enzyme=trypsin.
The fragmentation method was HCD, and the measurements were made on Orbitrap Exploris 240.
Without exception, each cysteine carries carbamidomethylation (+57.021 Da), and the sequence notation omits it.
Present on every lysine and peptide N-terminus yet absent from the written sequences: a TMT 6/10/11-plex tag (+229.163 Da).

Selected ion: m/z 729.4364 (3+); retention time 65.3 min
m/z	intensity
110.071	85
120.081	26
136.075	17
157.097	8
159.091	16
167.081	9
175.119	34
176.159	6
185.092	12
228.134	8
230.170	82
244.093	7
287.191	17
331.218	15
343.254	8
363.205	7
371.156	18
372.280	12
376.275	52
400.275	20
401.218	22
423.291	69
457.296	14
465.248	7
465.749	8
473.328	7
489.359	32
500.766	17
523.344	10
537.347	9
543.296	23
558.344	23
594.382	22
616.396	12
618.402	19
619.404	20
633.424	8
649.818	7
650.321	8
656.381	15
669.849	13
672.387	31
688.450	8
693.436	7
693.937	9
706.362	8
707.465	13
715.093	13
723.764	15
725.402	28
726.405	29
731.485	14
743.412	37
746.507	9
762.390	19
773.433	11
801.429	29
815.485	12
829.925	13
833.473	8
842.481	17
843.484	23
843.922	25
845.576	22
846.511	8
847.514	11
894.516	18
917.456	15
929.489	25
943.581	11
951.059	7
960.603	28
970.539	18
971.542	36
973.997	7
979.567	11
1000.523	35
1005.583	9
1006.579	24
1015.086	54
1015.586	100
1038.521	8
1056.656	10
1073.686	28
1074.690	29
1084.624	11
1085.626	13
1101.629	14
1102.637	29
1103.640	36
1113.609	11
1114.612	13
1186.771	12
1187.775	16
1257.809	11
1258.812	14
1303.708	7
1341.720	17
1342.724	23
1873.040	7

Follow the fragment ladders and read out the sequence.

The precursor ion (m/z 729.4364, charge 3+) has a neutral mass of 2185.287 Da.

y series, read from the C-terminus, beginning at water plus a proton (19.018):
y1 175.119: +156.101 = R
y3 633.424: +458.305 = a gap consistent with K(+229.16) + T
y4 746.507: +113.083 = L/I
y5 845.576: +99.069 = V
y6 960.603: +115.027 = D
y7 1073.686: +113.083 = L/I
y8 1186.771: +113.085 = L/I
y9 1257.809: +71.038 = A
From the end of the y ladder to the whole peptide (MH+): 928.49 = an unread stretch

The b series is read from the N-terminus and starts from a proton (1.007):
b1 287.191: +286.184 = G with the terminal +229.16
b2 400.275: +113.084 = L/I
b3 457.296: +57.021 = G
b4 558.344: +101.048 = T
b5 672.387: +114.043 = N
b6 801.429: +129.042 = E
b7 929.489: +128.060 = Q
b8 1000.523: +71.034 = A
b9 1113.609: +113.086 = L/I
b11 1341.720: +228.111 = a gap consistent with D + L/I, or E + V, or M + P

These singly charged ions give only part of the sequence: GLGTNEQALLDVL(458.305 Da)R. Read L as L or I.

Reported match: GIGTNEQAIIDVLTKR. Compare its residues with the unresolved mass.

TK[TMT6plex] weighs 458.306, for the gap of 458.305.
The peptide's calculated mass is 2185.284 Da.

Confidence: firm
Assigned peaks:
230.17,cleaved tag
423.29,y5++
1000.52,b8+
175.12,y1+
672.39,b5+
1074.69,y7+ M+1
801.43,b6+
1073.69,y7+
960.60,y6+
929.49,b7+
1342.72,b11+ M+1
558.34,b4+
845.58,y5+
400.28,b2+
1341.72,b11+
287.19,b1+
1187.78,y8+ M+1
723.76,precursor-NH3+++
1258.81,y9+ M+1
457.30,b3+
1114.61,b9+ M+1
1186.77,y8+
372.28,a2+
616.40,y3-NH3+
943.58,y6-NH3+
1113.61,b9+
1257.81,y9+
773.43,a6+
1056.66,y7-NH3+
746.51,y4+
693.94,y10++ M+1
537.35,y7++
633.42,y3+
693.44,y10++
Probably co-isolated: TPDLSVQLPSADLELK (3+, m/z 728.76): y1+ 376.28, y2+ 489.36, b3+ 543.30, y3+ 618.40, b4+ 656.38, y4+ 731.49, b5+ 743.41, b6+ 842.48, y5+ 846.51, b7+ 970.54, y8+ 1101.63